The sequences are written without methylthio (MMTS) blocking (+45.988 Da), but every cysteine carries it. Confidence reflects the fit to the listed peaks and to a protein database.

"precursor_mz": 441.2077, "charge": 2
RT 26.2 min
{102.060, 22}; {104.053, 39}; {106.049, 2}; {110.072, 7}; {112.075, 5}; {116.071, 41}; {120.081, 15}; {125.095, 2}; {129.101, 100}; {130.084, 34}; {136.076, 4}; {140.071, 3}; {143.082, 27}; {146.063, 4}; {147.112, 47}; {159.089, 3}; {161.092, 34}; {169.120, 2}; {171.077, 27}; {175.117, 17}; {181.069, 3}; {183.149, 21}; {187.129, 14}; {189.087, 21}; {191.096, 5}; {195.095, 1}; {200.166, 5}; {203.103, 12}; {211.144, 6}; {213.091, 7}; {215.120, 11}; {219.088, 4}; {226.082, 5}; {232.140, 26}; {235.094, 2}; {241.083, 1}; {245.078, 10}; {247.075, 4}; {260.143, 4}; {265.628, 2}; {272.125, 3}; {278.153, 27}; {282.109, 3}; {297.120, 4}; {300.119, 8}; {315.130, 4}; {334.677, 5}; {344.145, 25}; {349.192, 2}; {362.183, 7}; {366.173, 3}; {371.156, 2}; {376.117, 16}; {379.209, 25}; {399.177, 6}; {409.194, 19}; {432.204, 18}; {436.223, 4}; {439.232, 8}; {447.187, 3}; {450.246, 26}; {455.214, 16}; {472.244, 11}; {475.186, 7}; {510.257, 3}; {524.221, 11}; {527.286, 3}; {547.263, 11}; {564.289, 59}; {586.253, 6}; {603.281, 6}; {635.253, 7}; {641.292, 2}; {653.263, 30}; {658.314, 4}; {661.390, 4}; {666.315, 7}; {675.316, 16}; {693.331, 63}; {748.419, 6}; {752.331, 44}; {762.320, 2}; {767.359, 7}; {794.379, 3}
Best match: STENAFGR
Match confidence: high, 99%
Modified residues: none
Chemical formula: C36H56N12O14
Matched intensity: 34%
Backbone bonds with an ion: 7 of 7
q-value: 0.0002
Taxon: Gallus gallus
Neutral mass: 880.401 Da
Fragment ions: 693.331 y6 | 564.289 y5 | 161.092 a2 | 171.077 b2-H2O | 450.246 y4 | 232.140 y2 | 379.209 y3 | 189.087 b2 | 432.204 p-H2O²⁺ | 175.117 y1 | 675.316 y6-H2O | 120.081 Imm-F | 547.263 y5-NH3 | 300.119 b3-H2O | 362.183 y3-NH3 | 315.130 internal-ENA | 297.120 internal-ENA-H2O | 794.379 y7

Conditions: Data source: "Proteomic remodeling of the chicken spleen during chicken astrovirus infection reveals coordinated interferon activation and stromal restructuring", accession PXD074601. Derived from Gallus gallus. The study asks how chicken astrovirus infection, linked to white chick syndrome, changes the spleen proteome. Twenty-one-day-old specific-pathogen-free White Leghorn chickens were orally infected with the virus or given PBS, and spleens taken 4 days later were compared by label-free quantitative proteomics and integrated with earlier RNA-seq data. Enzymatic digestion was performed using trypsin. The mass spectrometer used for acquisition was Q Exactive.